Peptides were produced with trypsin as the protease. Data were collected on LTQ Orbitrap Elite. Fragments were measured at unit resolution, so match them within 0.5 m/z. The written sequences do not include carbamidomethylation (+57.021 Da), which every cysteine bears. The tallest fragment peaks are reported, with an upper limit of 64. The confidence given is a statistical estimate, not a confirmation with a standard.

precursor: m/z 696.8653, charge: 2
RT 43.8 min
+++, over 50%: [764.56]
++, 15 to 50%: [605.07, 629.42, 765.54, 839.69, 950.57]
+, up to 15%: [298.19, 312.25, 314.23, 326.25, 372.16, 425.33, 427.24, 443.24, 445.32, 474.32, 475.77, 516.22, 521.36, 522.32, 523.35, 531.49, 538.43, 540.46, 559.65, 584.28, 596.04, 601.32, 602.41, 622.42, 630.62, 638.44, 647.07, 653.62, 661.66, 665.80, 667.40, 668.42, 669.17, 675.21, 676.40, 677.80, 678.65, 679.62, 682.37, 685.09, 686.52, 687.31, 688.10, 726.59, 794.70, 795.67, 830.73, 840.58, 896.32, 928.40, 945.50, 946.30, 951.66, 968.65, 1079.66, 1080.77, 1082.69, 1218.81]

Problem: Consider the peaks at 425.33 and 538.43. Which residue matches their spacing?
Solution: Delta = 113.10; match: leucine or isoleucine (L/I) (residue mass 113.08).

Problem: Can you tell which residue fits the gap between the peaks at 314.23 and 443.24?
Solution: A residue mass of 129.04, that of glutamate (E), matches the observed gap of 129.01.

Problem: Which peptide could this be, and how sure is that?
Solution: ALEEWPELLHR (0.99)

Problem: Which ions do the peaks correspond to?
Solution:
ion	m/z
y2	312.25
b3	314.23
y3	425.33
b4	443.24
y4-NH3	521.36
y4	538.43
y9-H2O²⁺	596.04
y9²⁺	605.07
b5	629.42
y5	667.40
parent-H2O²⁺	688.10
y6	764.56
y6 13C	765.54
y7	950.57
y7 13C	951.66
b8	968.65
y8	1079.66
y8 13C	1080.77
b10	1218.81

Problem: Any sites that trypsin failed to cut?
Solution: There are none.

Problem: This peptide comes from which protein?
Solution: Uncharacterized protein (Tb09.160.3220, Q38F80), residues 199 to 209.